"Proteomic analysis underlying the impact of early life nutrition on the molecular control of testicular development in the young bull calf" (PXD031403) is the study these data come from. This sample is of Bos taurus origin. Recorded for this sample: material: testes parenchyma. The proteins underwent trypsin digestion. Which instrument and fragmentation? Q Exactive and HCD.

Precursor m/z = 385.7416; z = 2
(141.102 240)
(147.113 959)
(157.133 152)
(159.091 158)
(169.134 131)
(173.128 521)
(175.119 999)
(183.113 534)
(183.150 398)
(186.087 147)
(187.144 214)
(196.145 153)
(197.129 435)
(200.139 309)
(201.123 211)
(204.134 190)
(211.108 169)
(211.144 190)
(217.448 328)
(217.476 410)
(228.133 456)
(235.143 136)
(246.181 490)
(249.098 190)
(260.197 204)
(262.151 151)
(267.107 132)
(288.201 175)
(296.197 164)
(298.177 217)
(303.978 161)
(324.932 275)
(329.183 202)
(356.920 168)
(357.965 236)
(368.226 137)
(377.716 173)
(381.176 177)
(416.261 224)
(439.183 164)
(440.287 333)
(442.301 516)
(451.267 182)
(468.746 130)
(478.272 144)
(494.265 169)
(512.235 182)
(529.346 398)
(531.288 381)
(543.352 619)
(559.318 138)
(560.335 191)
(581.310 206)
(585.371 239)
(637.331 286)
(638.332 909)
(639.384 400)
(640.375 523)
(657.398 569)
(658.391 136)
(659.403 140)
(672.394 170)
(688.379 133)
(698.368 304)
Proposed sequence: LNTPVVK (near certain, 98%)
Modified residues: none | Molecular formula: C35H63N9O10 | Theoretical neutral mass: 769.4698 Da | Mass error: -1.5 ppm | Matched intensity: 30% | Bonds covered: 5 of 6 | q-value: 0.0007 | Residues the ladder does not order: P4-V5
Fragment assignments:
y1	147.11
a2	200.14
b2-NH3	211.11
b2	228.13
y2	246.18
internal PVV	296.20
internal TPV	298.18
b3	329.18
y4	442.30
y5	543.35
y6-H2O	639.38
y6-NH3	640.38
y6	657.40